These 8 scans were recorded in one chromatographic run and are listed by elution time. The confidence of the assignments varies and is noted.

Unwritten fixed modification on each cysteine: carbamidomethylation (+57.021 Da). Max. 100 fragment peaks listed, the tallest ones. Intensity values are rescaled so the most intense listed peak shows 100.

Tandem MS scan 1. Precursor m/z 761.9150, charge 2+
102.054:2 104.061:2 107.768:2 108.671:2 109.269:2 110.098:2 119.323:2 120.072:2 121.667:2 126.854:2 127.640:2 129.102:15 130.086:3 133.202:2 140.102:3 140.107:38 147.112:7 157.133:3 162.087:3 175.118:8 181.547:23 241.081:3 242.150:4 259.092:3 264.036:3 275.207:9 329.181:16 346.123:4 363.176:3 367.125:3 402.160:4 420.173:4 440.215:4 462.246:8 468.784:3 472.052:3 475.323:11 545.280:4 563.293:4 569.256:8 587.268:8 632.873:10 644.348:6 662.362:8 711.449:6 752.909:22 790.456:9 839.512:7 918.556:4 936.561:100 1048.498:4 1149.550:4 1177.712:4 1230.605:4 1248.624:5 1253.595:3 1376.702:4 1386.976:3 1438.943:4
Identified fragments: a1 102.054 | y1-H2O 129.102 | y1-NH3 130.086 | y1 147.112 | b2-H2O 241.081 | internal GK(+56.03) 242.150 | b2 259.092 | y2 275.207 | internal SGK(+56.03) 329.181 | b3 346.123 | internal PGAH 363.176 | internal PGAHV 462.246 | y9++ 468.784 | y4 475.323 | internal PGAHVT 563.293 | b5-H2O 569.256 | b5 587.268 | y12++ 632.873 | y6 711.449 | parent-H2O++ 752.909 | y8 839.512 | y9-H2O 918.556 | y9 936.561 | b10 1048.498 | b11 1149.550 | y11 1177.712 | b12-H2O 1230.605 | b12 1248.624 | b13 1376.702
Best match: EESGK(+56.03)PGAHVTVKK
Estimated probability: 90%

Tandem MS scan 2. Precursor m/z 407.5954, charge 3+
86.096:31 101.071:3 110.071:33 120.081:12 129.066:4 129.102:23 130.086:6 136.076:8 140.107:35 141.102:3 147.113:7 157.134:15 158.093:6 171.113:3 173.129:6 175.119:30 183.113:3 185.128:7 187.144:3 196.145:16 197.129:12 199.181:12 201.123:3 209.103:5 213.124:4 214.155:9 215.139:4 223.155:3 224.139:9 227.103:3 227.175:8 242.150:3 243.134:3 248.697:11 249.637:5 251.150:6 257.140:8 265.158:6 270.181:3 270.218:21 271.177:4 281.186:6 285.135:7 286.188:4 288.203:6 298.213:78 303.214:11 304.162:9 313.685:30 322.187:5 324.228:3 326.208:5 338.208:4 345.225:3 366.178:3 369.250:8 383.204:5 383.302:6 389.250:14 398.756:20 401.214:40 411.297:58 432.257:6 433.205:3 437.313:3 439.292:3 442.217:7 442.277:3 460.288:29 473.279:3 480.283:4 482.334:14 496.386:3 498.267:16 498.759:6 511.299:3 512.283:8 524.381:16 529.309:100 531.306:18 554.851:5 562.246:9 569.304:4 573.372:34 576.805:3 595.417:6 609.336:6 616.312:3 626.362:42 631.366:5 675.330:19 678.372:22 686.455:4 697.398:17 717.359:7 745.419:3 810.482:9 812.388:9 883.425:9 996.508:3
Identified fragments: imm(L/I) 86.096 | y1-H2O 129.102 | y1-NH3 130.086 | y1 147.113 | internal IA-CO 157.134 | internal IA 185.128 | internal II-CO 199.181 | internal PE 227.103 | internal II 227.175 | y4++ 265.158 | a2 270.218 | b2-NH3 281.186 | y2-NH3 286.188 | b2 298.213 | y2 303.214 | y5++ 313.685 | internal PER 383.204 | a3 383.302 | b3 411.297 | y3 432.257 | internal K(+56.03)IIA 482.334 | a4 496.386 | y4-H2O 511.299 | y4-NH3 512.283 | b4 524.381 | y4 529.309 | b5 595.417 | y5-NH3 609.336 | y5 626.362 | y6 697.398 | y7 810.482
Best match: IK(+56.03)IIAPPERK
Estimated probability: 85%
Could also be: anything else [15%]

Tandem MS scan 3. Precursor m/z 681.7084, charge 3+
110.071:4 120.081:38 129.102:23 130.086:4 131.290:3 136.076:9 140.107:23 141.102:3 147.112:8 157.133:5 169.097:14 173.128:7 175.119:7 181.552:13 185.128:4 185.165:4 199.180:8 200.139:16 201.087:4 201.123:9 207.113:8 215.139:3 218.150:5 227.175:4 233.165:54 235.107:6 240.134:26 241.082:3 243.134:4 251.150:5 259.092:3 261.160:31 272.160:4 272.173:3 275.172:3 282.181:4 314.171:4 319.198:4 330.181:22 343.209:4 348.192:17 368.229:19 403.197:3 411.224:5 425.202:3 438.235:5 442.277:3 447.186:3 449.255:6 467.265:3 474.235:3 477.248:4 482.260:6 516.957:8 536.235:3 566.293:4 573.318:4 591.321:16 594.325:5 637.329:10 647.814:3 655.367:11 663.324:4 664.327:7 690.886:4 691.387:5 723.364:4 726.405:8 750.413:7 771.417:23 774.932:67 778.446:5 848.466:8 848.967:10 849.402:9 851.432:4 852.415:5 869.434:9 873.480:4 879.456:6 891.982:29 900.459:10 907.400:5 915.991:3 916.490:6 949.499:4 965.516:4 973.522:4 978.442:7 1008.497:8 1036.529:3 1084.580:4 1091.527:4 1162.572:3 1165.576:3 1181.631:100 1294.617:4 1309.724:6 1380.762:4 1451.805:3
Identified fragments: imm(F) 120.081 | internal PA-CO 141.102 | internal PA 169.097 | y1 175.119 | internal AK 200.139 | internal FS-CO 207.113 | a2 233.165 | internal FS 235.107 | internal PAA 240.134 | b2 261.160 | y2 272.173 | internal PK(+56.03) 282.181 | internal K(+56.03)E 314.171 | b3-H2O 330.181 | y3 343.209 | b3 348.192 | internal PAAK 368.229 | internal SFPA 403.197 | internal PK(+56.03)E 411.224 | y4 442.277 | b4-H2O 477.248 | y5 573.318 | y10++ 591.321 | y11++ 655.367 | y12++ 690.886 | y12++ iso1 691.387 | y13++ 726.405 | y7 771.417 | y14++ 774.932 | y15++ 848.466 | y15++ iso1 848.967 | y16++ 891.982 | y8 900.459 | y17++ 965.516 | y9 1084.580 | y10 1181.631 | y11 1309.724 | y12 1380.762 | y13 1451.805
Best match: LFSFPAAKPK(+56.03)EPTMVAPR
Estimated probability: 90%

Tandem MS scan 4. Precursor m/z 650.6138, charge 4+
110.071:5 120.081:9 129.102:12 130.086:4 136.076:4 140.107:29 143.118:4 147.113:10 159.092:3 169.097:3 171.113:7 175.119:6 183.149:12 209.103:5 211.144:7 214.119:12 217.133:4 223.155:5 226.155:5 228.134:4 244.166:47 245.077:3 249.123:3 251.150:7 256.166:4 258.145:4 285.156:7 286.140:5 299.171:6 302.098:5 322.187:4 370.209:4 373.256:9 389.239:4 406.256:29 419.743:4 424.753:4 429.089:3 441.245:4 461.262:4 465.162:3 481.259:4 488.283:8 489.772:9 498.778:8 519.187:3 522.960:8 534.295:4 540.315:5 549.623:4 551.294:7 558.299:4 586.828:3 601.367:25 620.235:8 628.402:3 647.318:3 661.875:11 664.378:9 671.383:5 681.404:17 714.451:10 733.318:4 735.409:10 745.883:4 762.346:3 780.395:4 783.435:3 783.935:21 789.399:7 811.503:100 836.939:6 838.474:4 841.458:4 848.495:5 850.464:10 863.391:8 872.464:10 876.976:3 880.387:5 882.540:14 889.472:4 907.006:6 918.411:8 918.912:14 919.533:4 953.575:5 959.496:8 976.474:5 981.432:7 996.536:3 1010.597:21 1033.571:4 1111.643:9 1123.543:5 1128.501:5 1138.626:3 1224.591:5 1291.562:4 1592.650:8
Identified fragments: imm(H) 110.071 | imm(F) 120.081 | y1-H2O 129.102 | y1-NH3 130.086 | y1 147.113 | b2 209.103 | y2-H2O 258.145 | b3 322.187 | y3 389.239 | b8++ 424.753 | y15+++ 522.960 | b6 551.294 | y13++ 661.875 | b7 664.378 | y14++ 735.409 | y15++ 783.935 | b8 848.495 | b9 919.533 | b10 1033.571
Best match: AHLGTALK(+56.03)ANPFGGASHAK(+56.03)GIVLEK
Estimated probability: 40%
Could also be: anything else [60%]

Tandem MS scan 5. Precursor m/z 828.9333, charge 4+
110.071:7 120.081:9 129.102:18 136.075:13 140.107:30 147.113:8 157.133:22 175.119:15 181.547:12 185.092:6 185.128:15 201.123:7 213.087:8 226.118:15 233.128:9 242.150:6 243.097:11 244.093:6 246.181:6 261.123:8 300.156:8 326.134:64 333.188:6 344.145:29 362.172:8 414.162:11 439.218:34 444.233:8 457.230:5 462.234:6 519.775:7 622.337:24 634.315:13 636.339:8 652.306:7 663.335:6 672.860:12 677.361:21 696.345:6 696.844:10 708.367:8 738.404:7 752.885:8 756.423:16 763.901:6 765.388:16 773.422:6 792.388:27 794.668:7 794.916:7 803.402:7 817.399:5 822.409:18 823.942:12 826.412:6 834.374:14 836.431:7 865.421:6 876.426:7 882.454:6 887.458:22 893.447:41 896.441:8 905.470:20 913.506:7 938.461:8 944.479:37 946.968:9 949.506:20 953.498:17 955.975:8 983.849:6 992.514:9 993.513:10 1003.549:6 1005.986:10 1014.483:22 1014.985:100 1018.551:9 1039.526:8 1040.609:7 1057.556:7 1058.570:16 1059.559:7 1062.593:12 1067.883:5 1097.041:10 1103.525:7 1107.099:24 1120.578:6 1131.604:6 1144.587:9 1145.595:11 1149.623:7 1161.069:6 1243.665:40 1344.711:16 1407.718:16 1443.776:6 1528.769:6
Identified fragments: imm(H) 110.071 | y1-H2O 129.102 | imm(Y) 136.075 | y1 147.113 | a2 157.133 | b2 185.128 | internal PYT 362.172 | y3 462.234 | y10++ 622.337 | b6 652.306 | internal PYTTVT 663.335 | y11++ 672.860 | y5 677.361 | b14++ 752.885 | b7 765.388 | y6 792.388 | b16-NH3++ 876.426 | y7-H2O 887.458 | y7 905.470 | b8 949.506 | y16++ 953.498 | y8 1018.551 | b9 1062.593 | b10-H2O 1131.604 | b10 1149.623 | y10 1243.665 | y11 1344.711 | b13 1407.718 | y12 1443.776
Best match: IAESNHIK(+56.03)LSGSNPYTTVTPQIIN(+0.98)SKWEK
Estimated probability: 40%
Could also be: anything else [60%]

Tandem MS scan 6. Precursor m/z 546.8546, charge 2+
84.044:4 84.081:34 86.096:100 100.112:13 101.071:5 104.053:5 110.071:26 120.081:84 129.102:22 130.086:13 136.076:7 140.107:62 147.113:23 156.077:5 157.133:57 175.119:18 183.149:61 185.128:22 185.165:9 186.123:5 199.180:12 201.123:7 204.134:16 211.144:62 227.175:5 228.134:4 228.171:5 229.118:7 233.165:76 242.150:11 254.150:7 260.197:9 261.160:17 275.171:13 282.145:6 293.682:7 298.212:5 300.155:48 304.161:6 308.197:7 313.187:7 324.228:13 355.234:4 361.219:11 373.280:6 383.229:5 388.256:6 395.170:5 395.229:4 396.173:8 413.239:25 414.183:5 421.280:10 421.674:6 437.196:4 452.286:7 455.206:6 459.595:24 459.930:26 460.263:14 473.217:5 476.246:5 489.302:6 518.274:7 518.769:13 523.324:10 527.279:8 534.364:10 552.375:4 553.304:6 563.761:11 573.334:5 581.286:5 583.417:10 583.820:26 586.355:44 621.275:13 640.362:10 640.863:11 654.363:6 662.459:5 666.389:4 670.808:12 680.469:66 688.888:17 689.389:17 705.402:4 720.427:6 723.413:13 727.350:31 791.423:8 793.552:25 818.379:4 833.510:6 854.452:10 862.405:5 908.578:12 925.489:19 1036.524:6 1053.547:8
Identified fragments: imm(K-NH3) 84.081 | imm(L/I) 86.096 | y1-H2O 129.102 | y1-NH3 130.086 | y1 147.113 | a1 157.133 | y2 260.197 | b2-H2O 282.145 | b2 300.155 | internal LPP 308.197 | internal PLL 324.228 | y3 373.280 | b3-H2O 395.229 | b3 413.239 | internal LPPL 421.280 | internal PPLLL 534.364 | y5 583.417 | y6 680.469 | b6 720.427 | y7 793.552 | b7 833.510 | y8 908.578
Best match: K(+56.03)DLPPLLLK
Estimated probability: 85%
Could also be: (+56.03)-KDLPPLLLK [5%]
The site of the modification is ambiguous.

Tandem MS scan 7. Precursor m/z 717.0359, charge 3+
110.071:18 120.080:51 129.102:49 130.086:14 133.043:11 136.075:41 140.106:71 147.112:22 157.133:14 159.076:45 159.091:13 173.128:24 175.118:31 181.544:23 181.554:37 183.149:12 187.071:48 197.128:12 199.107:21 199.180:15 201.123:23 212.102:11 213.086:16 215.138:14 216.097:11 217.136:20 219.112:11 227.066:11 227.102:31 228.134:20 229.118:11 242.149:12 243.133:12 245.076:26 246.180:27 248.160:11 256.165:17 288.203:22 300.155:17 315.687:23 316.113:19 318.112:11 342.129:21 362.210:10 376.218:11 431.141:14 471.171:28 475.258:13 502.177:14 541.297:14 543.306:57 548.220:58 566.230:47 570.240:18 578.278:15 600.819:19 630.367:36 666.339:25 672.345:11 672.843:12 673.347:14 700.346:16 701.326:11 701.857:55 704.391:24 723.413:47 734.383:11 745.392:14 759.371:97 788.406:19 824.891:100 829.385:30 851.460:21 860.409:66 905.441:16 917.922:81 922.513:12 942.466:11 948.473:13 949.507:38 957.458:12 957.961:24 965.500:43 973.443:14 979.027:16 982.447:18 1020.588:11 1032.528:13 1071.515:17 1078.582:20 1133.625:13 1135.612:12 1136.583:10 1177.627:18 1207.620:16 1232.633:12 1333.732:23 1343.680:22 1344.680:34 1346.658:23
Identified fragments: imm(F) 120.080 | y1-H2O 129.102 | y1-NH3 130.086 | imm(C(cam)) 133.043 | y1 147.112 | b2 228.134 | y2 248.160 | y3 376.218 | b4 541.297 | b5 701.326 | y6 704.391 | b6 829.385 | y7 851.460 | b7 942.466 | y8-NH3 948.473 | y8 965.500 | b8 1071.515 | y9 1078.582 | y10 1207.620
Best match: VQEK(+56.03)CQLEINFNTLQTK
Estimated probability: 40%
Could also be: anything else [60%]

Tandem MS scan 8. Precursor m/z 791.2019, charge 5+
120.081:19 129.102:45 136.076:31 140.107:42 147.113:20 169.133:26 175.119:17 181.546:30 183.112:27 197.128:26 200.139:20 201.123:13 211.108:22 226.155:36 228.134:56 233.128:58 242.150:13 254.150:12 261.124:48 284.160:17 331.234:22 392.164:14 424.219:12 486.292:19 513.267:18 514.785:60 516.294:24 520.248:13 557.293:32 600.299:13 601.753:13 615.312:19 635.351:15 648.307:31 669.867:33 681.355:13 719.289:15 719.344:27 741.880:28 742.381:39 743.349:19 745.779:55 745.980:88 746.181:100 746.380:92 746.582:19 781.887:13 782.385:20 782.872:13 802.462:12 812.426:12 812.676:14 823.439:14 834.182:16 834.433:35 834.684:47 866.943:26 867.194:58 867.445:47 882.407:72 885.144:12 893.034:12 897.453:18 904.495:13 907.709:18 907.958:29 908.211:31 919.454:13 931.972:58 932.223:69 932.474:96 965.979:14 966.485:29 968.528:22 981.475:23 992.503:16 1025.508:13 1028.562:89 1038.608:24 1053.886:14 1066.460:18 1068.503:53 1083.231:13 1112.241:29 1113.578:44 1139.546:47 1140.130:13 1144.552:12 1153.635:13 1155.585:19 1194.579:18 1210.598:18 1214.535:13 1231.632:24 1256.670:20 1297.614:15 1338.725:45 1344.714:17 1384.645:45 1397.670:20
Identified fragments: y1-H2O 129.102 | imm(Y) 136.076 | y1 147.113 | a2 200.139 | b2-NH3 211.108 | b2 228.134 | y2 331.234 | y9++ 557.293 | y11++ 669.867 | y31^5 745.779 | y31^5 iso1 745.980 | y31^5 iso2 746.181 | y31^5 iso3 746.380 | y15++ 904.495 | y26+++ 1053.886 | y9 1113.578 | y19++ 1140.130 | y29+++ 1155.585 | y11 1338.725
Best match: INPYMSSPCHIEMILTEKEQIVPKPEEEVAQK(+56.03)K
Estimated probability: 35%
Could also be: anything else [65%]

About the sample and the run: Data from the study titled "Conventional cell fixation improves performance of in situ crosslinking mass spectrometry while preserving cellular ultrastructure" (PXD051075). The study covers Escherichia coli and Homo sapiens. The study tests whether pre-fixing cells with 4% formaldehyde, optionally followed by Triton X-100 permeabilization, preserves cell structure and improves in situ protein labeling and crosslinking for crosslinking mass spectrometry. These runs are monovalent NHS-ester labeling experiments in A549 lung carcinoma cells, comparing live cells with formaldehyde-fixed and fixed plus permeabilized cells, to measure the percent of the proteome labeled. Recorded for this sample: strain: A549; material: cells; treatment: 4% formaldehyde fixation; dose: 1 mM labeling reagent; time: 30 min labeling; medium: Ham's F-12K with 10% FBS. Digestion enzyme: trypsin. MS instrument: Orbitrap Eclipse | fragmentation: HCD.